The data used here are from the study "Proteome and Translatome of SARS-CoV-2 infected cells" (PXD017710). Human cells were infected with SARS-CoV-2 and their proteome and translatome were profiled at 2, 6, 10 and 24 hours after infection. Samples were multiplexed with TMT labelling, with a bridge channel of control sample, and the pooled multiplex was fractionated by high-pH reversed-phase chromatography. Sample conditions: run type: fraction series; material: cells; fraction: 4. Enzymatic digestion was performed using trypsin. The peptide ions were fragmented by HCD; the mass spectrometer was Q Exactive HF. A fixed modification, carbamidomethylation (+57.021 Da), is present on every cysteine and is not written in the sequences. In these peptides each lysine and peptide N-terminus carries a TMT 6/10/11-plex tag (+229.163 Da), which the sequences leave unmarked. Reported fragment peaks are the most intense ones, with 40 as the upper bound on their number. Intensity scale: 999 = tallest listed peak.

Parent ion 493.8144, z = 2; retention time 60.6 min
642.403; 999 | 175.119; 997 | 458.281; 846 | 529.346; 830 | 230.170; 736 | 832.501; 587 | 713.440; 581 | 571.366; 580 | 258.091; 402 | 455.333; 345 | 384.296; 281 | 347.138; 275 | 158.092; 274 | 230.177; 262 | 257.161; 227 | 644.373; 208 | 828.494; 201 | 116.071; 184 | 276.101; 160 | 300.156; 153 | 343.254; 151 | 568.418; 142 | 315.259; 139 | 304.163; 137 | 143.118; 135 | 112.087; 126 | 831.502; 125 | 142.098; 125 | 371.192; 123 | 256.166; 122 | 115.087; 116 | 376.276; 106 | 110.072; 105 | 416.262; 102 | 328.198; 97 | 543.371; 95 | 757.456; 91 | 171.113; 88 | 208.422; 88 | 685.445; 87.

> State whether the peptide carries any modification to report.
Negative.

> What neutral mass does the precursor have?
Evaluating 2 × (m/z − 1.00728) gives 985.614 Da.

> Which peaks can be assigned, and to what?
112.087 [R-17 immonium], 143.118 [internal-AV-28], 158.092 [y1-17], 171.113 [internal-AV], 175.119 [y1], 230.170 [cleaved tag], 256.166 [internal-IAA], 257.161 [y2-17], 300.156 [internal-DIA], 315.259 [a1], 328.198 [y3-17], 343.254 [b1], 371.192 [internal-DIAA], 416.262 [y4], 458.281 [b2], 529.346 [y5], 543.371 [a3], 571.366 [b3], 642.403 [b4], 644.373 [y6], 685.445 [a5], 713.440 [b5]

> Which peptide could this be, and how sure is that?
LDIAAVR (near certain)